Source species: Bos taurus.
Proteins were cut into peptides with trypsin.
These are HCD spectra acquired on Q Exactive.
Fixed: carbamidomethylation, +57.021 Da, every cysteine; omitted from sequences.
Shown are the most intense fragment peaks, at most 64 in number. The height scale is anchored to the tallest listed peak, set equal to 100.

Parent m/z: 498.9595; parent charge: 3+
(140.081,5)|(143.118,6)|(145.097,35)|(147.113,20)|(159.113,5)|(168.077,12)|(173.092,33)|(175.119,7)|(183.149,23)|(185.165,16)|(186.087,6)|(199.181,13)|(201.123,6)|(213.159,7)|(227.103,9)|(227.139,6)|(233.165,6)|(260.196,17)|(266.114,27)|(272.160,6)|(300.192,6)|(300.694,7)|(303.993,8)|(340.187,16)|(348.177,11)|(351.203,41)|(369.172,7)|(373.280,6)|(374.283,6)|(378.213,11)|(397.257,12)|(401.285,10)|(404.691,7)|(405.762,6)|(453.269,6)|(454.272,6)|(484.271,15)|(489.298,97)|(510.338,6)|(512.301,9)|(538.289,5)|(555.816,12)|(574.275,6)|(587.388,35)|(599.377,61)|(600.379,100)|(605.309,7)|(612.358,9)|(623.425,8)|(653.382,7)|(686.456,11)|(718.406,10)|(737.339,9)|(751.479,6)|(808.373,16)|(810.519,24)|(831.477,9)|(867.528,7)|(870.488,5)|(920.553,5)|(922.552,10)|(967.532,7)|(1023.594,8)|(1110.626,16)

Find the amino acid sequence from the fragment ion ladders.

For precursor m/z 498.9595 and charge 3+: neutral mass 1493.857 Da.

y ions: C-terminus first, starting mass water plus a proton (19.018):
y1 147.113: +128.095 = K
y2 260.196: +113.083 = L/I
y3 397.257: +137.061 = H
y4 510.338: +113.081 = L/I
y5 623.425: +113.087 = L/I
y6 751.479: +128.054 = Q
y8 922.552: +171.073 = a gap, perhaps G + N
y9 1023.594: +101.042 = T
y10 1110.626: +87.032 = S
Interval from the last y ion to the full peptide (MH+): 384.24 = a gap of unknown composition

b ions: N-terminus first, starting mass one proton (1.007):
b2 173.092: +172.085 = a gap, perhaps A + T
b3 272.160: +99.068 = V

The complement of y 1110.626 lies 113.09 from b 272.160: L/I

Sequence with mass gaps: <gap 172.085>VLST<gap 171.073>QLLHLK. L = Leu or Ile.

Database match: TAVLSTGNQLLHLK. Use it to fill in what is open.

TA weighs 172.085, for the gap of 172.085.
GN weighs 171.064, for the gap of 171.073.
Its calculated mass is 1493.857 Da, and the precursor gives 1493.857.

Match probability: 0.99
Annotated peaks: a2 (145.097); y1 (147.113); b2 (173.092); y2 (260.196); b3 (272.160); internal VLS (300.192); y3 (397.257); y8-NH3++ (453.269); y4 (510.338); y9++ (512.301); y10++ (555.816); y11++ (612.358); y5 (623.425); y12-NH3++ (653.382); y6 (751.479); y8 (922.552); y9 (1023.594); y10 (1110.626)